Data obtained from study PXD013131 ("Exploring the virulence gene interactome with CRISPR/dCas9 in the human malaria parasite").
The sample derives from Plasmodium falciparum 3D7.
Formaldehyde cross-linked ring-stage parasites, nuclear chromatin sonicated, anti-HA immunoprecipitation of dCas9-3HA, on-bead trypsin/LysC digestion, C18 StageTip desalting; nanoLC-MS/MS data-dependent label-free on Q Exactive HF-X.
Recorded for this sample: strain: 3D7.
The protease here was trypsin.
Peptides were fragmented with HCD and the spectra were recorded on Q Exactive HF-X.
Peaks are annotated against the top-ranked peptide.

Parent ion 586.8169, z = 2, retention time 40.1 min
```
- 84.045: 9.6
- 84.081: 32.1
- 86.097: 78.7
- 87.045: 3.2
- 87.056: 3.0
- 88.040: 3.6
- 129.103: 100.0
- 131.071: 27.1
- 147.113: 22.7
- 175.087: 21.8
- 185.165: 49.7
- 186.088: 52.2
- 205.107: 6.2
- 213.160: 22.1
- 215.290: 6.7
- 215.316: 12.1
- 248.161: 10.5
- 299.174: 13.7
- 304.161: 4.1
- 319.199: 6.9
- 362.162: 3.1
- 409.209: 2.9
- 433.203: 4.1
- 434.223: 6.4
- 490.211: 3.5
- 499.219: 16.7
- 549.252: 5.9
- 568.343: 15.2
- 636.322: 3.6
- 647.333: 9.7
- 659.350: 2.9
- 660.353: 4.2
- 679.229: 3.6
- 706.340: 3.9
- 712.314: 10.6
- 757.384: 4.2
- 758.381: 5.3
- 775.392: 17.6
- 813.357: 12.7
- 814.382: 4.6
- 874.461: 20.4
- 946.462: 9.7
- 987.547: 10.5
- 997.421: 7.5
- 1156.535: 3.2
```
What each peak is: 304.16 y2, 433.20 y3, 647.33 y5, 775.39 y6, 874.46 y7, 987.55 y8, 186.09 b2, 299.17 b3, 757.38 y6-H2O, 84.05 imm. E-H2O, 86.10 imm. L/I
Rank 1: GQIVQTLEER (99%)
Modified residues: none
Elemental formula: C49H85N15O18
Calculated mass: 1171.6197 Da
Error: -0.4 ppm
Cleavages seen: 6 of 9
Species: Plasmodium falciparum
Measured neutral mass: 1171.619 Da
Order not fixed by the main ion series: G1-Q2, T6-L7, E9-R10